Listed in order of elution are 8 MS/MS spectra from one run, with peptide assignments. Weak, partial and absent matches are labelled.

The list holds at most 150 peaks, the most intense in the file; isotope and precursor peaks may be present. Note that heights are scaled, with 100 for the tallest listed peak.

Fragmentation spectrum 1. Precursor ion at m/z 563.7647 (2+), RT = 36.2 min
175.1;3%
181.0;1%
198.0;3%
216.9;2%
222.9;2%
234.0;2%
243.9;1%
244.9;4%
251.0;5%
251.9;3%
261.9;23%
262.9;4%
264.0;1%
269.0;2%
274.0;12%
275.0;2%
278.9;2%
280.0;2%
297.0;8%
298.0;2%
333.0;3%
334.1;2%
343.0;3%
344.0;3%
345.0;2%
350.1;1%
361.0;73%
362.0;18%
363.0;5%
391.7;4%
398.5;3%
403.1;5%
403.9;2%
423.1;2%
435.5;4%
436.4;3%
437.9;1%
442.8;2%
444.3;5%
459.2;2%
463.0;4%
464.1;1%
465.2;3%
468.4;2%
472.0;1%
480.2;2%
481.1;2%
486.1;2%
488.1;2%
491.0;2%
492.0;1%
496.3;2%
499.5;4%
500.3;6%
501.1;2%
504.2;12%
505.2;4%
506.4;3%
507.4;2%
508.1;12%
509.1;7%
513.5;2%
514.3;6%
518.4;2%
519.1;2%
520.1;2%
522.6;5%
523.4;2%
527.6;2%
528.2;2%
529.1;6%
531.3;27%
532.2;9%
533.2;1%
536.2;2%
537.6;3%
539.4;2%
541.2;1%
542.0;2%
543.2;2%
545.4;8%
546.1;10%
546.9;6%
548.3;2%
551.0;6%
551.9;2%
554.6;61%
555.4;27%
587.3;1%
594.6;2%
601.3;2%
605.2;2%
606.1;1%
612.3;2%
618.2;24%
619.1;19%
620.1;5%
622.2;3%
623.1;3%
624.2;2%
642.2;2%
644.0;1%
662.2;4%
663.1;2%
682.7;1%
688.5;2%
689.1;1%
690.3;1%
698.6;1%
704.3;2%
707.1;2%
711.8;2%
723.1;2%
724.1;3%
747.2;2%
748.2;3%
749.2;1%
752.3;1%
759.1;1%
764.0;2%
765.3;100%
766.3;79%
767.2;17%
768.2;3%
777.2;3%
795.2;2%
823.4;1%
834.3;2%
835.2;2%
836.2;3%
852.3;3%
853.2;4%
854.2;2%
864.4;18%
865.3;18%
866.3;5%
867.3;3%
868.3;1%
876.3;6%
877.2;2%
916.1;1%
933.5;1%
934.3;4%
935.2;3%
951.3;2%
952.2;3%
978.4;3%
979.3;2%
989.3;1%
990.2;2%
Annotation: 175.1 y1, 274.0 y2, 403.1 y3, 504.2 y4, 766.3 y6, 865.3 y7, 261.9 b2, 361.0 b3, 508.1 b4, 724.1 b6, 853.2 b7, 486.1 y4-18, 244.9 b2-17, 343.0 b3-18, 707.1 b6-17, 835.2 b7-18, 836.2 b7-17, 934.3 b8-18, 234.0 a2, 333.0 a3, 554.6 precursor-18^2, 362.0 b3+i, 505.2 y4+i, 767.2 y6+i, 854.2 b7+i, 866.3 y7+i
First choice: M[Oxidation]NVFN[Deamidated]TEVR (confidence 65%); M[Oxidation]N[Deamidated]VFNTEVR (confidence 25%)
The doubt is over which residue is modified.

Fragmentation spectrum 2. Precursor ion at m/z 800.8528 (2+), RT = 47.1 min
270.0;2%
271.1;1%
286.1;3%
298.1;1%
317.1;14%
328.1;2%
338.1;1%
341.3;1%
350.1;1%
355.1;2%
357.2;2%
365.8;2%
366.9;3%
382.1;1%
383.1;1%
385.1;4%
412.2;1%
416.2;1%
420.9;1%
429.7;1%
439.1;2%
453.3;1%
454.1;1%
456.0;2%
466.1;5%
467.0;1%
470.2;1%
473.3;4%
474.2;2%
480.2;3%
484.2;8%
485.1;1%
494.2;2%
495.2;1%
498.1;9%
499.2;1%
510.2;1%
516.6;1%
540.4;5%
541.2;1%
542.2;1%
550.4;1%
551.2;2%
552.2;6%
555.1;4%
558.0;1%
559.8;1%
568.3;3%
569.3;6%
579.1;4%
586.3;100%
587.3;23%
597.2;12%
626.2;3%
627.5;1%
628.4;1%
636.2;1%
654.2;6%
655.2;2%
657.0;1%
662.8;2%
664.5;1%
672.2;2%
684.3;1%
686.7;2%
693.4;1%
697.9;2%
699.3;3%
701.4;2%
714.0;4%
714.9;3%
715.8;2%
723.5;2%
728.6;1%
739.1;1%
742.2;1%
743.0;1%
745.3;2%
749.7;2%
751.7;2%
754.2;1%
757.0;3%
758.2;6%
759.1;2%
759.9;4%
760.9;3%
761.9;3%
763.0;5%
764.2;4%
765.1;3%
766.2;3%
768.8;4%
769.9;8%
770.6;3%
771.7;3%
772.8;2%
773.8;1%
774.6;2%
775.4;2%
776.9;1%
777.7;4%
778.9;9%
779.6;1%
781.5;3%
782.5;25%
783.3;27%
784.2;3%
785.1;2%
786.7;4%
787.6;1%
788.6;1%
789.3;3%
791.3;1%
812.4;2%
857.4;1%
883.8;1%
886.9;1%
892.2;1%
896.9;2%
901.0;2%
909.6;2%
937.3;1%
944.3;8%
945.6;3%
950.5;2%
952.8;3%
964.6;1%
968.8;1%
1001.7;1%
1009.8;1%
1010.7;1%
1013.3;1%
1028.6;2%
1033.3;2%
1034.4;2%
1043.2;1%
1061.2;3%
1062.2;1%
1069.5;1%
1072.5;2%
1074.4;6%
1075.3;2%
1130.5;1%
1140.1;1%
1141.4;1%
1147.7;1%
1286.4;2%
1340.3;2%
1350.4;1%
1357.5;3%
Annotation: 540.4 y6, 758.2 y8, 944.3 y10, 1357.5 b13, 759.1 y8+i
First choice: SYDYQSVCDPGAAPK (confidence 65%)

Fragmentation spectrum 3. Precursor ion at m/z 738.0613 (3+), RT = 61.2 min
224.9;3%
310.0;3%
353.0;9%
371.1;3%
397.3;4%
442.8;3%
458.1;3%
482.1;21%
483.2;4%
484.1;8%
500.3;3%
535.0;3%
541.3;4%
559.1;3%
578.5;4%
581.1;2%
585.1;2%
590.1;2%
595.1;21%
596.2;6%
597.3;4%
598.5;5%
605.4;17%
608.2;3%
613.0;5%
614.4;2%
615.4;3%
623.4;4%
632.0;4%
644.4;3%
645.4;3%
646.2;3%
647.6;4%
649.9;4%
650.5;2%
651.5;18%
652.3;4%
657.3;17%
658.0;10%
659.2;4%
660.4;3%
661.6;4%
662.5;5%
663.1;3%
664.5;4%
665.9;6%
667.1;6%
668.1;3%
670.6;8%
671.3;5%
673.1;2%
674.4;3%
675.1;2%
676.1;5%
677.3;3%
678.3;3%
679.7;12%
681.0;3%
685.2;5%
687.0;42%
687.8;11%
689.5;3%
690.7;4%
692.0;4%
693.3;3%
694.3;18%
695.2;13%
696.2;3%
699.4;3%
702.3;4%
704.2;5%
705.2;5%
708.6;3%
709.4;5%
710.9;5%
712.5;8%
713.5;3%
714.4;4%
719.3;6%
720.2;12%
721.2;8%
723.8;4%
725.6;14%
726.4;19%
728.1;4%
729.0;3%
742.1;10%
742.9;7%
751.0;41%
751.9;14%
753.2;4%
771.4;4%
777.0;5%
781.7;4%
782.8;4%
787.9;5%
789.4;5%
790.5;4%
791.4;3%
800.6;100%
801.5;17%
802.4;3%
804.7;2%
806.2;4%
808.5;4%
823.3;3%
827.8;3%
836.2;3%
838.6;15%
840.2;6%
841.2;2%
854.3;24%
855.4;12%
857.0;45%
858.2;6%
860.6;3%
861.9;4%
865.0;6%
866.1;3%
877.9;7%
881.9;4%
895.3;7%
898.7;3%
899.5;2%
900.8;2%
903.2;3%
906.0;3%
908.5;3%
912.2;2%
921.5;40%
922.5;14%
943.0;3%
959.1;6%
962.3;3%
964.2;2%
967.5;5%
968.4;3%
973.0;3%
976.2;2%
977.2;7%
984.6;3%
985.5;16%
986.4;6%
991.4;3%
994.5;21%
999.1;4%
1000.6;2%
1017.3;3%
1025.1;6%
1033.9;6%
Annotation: nothing assigned
First choice: unidentified

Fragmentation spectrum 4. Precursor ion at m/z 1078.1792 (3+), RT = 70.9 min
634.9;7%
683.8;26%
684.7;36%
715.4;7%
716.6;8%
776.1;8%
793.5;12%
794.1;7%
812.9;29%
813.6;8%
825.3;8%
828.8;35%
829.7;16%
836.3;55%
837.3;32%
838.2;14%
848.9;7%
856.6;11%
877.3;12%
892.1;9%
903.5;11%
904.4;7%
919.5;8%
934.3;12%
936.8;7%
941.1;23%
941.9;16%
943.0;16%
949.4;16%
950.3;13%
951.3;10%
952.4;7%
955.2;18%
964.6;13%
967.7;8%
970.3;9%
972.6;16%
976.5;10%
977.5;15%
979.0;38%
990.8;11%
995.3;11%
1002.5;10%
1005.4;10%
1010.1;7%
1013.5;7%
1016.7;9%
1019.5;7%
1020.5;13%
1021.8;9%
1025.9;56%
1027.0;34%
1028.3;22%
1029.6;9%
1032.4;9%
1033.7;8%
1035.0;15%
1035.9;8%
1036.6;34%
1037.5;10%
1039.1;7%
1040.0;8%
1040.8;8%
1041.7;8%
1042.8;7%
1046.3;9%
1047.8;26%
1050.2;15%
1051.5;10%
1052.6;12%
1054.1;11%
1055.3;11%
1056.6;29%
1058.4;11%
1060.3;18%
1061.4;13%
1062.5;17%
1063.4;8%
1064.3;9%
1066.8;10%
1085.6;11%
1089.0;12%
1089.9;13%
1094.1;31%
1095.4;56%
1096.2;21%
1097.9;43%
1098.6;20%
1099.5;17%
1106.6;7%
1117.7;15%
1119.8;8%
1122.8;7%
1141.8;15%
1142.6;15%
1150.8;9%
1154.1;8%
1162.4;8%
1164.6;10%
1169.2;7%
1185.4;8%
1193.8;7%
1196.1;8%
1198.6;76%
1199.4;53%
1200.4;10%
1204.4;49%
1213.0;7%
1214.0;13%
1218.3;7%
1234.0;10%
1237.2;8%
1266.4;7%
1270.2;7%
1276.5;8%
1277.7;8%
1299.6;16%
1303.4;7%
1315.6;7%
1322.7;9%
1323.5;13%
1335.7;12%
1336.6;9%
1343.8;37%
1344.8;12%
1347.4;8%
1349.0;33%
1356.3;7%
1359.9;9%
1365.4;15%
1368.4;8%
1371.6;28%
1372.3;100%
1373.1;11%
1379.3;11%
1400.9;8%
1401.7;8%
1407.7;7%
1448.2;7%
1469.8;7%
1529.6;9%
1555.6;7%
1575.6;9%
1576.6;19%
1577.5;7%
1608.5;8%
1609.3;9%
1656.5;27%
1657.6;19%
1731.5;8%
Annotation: 836.3 y8, 949.4 y9, 1062.5 y10, 1276.5 y12, 1056.6 y21^2, 1349.0 y26^2, 715.4 b12^2, 828.8 b15^2, 943.0 b17^2, 1085.6 b20^2, 1198.6 b22^2, 837.3 y8+i, 1063.4 y10+i, 1277.7 y12+i
First choice: DC[Carbamidomethyl]FIVYQGHHGDVGAPMADVILPGAAYTEK via the M+1 peak (confidence 80%)

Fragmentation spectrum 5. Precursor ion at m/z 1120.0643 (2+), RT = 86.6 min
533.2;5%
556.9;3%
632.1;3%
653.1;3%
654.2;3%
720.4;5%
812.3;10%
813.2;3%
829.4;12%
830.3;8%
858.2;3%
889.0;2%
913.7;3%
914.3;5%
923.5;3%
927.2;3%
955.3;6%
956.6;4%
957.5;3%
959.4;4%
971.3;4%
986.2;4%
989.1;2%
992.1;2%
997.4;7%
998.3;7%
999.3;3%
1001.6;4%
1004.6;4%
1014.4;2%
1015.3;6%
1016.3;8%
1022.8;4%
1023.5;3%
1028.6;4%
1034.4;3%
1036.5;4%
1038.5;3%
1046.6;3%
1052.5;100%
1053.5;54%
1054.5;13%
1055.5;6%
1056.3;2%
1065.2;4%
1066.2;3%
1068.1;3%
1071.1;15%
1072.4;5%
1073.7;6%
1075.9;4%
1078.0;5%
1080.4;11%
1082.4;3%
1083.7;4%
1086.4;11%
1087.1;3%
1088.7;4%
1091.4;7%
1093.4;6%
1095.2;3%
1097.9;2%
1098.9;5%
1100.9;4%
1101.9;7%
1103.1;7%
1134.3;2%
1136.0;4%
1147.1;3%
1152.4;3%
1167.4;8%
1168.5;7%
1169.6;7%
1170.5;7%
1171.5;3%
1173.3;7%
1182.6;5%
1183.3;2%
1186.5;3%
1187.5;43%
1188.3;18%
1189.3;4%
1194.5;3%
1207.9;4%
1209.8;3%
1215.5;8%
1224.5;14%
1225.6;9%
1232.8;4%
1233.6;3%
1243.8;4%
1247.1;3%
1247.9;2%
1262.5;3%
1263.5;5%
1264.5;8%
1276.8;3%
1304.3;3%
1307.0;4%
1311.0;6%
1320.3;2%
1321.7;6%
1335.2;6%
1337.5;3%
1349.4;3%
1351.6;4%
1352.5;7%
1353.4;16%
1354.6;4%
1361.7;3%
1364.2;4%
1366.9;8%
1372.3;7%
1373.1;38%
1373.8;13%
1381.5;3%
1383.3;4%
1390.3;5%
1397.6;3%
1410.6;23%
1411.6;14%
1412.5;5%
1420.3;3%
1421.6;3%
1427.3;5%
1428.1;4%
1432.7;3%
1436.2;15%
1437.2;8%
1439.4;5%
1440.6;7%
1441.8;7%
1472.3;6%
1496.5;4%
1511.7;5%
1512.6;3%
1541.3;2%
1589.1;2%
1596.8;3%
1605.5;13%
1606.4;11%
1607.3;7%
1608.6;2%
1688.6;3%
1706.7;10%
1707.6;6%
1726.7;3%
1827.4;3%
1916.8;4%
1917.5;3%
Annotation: 533.2 y4, 1052.5 y9, 1167.4 y10, 1224.5 y11, 1410.6 y12, 1726.7 y15, 829.4 b8, 1015.3 b9, 1072.4 b10, 1187.5 b11, 1381.5 b13, 1706.7 b16, 812.3 b8-17, 997.4 b9-18, 998.3 b9-17, 813.2 b8-17+i, 830.3 b8+i, 999.3 b9-17+i, 1053.5 y9+i, 1168.5 y10+i, 1188.3 b11+i, 1225.6 y11+i, 1411.6 y12+i, 1707.6 b16+i
First choice: ALNLTCNVWGDPPPEVSWLK (confidence 99%)
Intensity explained: 37%

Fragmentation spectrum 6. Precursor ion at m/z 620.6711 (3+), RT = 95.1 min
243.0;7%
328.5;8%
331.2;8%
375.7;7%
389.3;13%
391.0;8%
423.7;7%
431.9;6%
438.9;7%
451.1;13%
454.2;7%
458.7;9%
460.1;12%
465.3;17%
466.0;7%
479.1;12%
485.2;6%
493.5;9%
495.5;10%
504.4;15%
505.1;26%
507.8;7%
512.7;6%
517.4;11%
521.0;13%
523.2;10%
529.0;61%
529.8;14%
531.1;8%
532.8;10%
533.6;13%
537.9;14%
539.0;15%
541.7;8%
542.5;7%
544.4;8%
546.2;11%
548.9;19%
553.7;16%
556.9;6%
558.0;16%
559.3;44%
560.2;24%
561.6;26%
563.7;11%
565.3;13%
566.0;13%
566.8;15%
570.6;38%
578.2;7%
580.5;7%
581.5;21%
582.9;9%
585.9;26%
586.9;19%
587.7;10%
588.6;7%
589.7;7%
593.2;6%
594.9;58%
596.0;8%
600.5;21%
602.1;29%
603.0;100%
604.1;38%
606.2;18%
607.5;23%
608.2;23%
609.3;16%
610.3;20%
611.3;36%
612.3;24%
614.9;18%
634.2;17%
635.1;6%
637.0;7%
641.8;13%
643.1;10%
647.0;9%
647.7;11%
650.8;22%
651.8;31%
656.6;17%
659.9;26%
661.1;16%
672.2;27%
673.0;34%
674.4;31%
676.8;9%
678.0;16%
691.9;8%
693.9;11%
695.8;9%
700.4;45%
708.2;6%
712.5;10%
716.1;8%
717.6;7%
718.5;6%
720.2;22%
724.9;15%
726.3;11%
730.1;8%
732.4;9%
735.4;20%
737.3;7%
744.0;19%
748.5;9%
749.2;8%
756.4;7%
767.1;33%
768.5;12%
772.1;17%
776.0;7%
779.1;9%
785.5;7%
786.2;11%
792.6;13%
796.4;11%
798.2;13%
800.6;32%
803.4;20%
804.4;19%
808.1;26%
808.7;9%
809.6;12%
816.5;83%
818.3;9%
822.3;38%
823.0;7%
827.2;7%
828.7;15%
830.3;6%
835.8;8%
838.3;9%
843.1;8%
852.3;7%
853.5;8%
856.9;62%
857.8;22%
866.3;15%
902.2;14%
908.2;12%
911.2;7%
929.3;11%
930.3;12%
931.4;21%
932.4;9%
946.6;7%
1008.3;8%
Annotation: 331.2 y3, 460.1 y4, 559.3 y5, 672.2 y6, 803.4 y7, 931.4 y8, 581.5 y10^2, 767.1 y13^2, 816.5 y14^2, 929.3 b8, 465.3 b8^2, 529.0 b9^2, 594.9 b10^2, 651.8 b11^2, 822.3 b14^2, 785.5 y7-18, 932.4 y8+i
First choice: N[Deamidated]LVNKEVMQMLVELAK (confidence 90%); NLVN[Deamidated]KEVMQMLVELAK (confidence 5%)
The doubt is over which residue is modified.
Intensity explained: 21%

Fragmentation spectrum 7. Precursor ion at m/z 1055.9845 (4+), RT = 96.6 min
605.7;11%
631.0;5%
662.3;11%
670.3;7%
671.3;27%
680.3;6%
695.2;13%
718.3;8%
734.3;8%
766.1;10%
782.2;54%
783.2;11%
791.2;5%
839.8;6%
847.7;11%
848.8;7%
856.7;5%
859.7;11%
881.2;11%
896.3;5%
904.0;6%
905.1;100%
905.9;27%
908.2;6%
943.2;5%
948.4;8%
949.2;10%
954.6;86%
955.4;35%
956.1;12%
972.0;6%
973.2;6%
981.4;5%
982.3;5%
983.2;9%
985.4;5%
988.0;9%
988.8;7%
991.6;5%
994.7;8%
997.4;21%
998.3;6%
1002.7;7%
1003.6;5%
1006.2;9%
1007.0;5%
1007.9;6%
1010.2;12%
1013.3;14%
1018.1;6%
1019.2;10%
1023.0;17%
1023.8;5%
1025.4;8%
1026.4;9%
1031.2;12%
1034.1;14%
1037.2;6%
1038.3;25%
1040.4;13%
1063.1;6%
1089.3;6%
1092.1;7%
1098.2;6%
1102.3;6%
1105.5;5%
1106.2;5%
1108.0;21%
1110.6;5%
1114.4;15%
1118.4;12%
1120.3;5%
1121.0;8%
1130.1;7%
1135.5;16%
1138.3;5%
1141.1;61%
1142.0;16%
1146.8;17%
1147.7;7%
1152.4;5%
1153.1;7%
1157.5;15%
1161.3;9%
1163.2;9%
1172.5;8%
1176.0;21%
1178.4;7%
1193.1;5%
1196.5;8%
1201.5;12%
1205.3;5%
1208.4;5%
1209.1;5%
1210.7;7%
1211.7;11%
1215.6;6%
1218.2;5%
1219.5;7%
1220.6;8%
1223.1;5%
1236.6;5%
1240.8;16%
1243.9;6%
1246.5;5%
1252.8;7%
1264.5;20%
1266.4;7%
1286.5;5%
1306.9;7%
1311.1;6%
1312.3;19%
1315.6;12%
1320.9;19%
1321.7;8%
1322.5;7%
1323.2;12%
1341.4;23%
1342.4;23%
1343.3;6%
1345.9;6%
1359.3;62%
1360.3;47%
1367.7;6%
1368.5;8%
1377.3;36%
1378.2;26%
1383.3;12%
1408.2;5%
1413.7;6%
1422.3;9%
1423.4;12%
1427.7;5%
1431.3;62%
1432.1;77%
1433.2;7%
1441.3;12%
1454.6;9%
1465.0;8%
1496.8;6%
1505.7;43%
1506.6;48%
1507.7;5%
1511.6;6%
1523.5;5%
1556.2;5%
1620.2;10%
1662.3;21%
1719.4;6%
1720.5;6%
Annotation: 695.2 y6, 782.2 y7, 1210.7 y11, 847.7 y15^2, 997.4 y17^2, 1341.4 b11, 671.3 b11^2, 1264.5 b20^2, 1506.6 b24^2, 1620.2 b26^2, 1359.3 b34^3, 1312.3 y22^2 or b21-18^2, 783.2 y7+i, 1342.4 b11+i
First choice: YWTYHGSFTTPPC[Carbamidomethyl]EEC[Carbamidomethyl]IVWLLLKEPMTVSSDQM[Oxidation]AK (confidence 80%)

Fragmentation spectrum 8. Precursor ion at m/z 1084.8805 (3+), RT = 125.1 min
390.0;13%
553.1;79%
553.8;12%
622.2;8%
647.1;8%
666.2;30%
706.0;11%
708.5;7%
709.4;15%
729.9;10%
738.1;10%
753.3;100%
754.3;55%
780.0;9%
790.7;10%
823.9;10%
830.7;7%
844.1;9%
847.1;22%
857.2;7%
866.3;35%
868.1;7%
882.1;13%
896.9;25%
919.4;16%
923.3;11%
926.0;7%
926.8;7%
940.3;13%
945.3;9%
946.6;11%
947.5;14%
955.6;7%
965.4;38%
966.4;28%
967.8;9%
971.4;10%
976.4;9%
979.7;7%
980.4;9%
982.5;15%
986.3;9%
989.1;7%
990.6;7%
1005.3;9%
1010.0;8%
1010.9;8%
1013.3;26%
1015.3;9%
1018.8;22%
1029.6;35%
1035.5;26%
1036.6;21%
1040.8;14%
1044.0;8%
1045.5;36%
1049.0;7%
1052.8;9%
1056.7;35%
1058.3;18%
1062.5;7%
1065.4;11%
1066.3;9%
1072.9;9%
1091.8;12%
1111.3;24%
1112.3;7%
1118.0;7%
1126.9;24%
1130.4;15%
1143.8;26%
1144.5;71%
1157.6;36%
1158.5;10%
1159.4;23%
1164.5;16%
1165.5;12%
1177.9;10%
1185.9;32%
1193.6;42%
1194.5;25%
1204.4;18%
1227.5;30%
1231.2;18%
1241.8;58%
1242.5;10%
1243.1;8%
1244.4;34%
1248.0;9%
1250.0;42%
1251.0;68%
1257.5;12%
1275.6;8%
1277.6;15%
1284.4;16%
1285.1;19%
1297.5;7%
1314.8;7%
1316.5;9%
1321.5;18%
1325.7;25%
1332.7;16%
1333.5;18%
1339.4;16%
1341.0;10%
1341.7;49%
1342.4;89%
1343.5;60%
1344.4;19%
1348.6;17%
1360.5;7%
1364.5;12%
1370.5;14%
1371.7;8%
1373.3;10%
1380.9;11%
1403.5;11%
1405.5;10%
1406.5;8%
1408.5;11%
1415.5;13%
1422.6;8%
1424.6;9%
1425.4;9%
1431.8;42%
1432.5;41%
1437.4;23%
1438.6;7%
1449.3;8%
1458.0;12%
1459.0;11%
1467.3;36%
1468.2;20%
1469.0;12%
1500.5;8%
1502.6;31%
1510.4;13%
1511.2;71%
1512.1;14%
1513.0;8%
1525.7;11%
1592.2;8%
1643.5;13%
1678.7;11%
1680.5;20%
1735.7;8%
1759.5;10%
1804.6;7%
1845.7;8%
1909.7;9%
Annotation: 390.0 y4, 553.1 y5, 666.2 y6, 753.3 y7, 866.3 y8, 965.4 y9, 1164.5 y11, 1277.6 y12, 1348.6 y13, 955.6 y18^2, 1005.3 y19^2, 1062.5 y20^2, 1185.9 y22^2, 1251.0 y23^2, 1342.4 b11, 1804.6 b15, 1144.5 b20^2, 1193.6 b21^2, 1250.0 b22^2, 1431.8 b25^2, 1467.3 b26^2, 1511.2 b27^2, 1035.5 b18-18^2, 754.3 y7+i, 966.4 y9+i, 1165.5 y11+i, 1343.5 b11+i
First choice: MTQIMFETFNVPAMYVAIQAVLSLYASGR via the M+1 peak (confidence 85%)
Intensity explained: 37%

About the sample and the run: Digestion: trypsin. Method used for fragmentation: CID. Fragment tolerance: 0.5 m/z.